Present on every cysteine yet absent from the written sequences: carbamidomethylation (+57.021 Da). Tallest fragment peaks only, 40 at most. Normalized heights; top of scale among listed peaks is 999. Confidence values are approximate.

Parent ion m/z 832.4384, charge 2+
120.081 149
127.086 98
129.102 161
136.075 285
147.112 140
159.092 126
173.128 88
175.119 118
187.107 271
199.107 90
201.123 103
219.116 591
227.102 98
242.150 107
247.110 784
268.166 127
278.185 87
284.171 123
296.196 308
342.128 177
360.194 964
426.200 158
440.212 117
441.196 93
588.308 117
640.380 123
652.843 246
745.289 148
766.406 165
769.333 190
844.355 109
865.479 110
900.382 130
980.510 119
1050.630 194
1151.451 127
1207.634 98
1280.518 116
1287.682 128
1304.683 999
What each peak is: y1-H2O+ (129.102), immonium Y (136.075), y1+ (147.112), a2+ (219.116), internal-LQ (242.150), b2+ (247.110), internal-IPG (268.166), b3-CH4SO+ (296.196), b3+ (360.194), internal-PGGID (440.212), y12++ (652.843), y6+ (766.406), y7+ (865.479), y8+ (980.510), y11+ (1207.634), y12+ (1304.683)
Likeliest peptide: M(ox)VIPGGIDVNTYLQK
Posterior probability: 0.99
Elemental formula: C74H122N18O23S
Explained intensity: 63%
Backbone bonds with an ion: 7 of 14
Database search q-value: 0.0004
Organism: Mus musculus

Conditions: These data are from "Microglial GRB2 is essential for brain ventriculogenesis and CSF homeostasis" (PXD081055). Material from Mus musculus was analysed. Recorded for this sample: material: whole brain; genotype: microglia-specific Grb2 knockout (Cx3cr1-Cre Grb2 fl/fl); health: hydrocephalus. The protease used was trypsin. Fragmentation by HCD; spectra measured on Q Exactive Plus.